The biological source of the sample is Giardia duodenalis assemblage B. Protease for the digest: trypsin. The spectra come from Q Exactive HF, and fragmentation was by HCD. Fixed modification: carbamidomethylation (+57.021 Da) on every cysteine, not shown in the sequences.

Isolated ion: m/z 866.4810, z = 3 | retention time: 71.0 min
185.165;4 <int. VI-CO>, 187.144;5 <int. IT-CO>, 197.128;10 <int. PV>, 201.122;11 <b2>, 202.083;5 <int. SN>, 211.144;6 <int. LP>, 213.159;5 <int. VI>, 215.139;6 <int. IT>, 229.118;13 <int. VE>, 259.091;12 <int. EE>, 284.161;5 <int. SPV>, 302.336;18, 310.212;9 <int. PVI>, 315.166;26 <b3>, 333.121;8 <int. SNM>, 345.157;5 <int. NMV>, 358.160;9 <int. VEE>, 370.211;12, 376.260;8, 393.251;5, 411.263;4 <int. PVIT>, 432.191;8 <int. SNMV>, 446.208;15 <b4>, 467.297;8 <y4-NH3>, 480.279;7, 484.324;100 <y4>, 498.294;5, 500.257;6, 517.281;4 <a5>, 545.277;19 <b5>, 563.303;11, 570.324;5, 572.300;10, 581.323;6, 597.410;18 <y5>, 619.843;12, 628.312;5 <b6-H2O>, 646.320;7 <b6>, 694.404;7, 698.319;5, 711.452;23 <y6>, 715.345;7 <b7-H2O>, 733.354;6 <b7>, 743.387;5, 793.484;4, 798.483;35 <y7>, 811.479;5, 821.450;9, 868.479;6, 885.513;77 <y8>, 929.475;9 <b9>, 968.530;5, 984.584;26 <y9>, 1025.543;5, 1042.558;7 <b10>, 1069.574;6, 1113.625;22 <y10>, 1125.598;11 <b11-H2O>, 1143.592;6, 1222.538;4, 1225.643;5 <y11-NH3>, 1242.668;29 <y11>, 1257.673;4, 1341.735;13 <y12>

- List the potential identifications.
  LSNMVTSPVITLVEEVSSNLPLVR
Estimated confidence: 99%

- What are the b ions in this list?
  b2, b3, b4, b5, b6, b7, b9 and b10.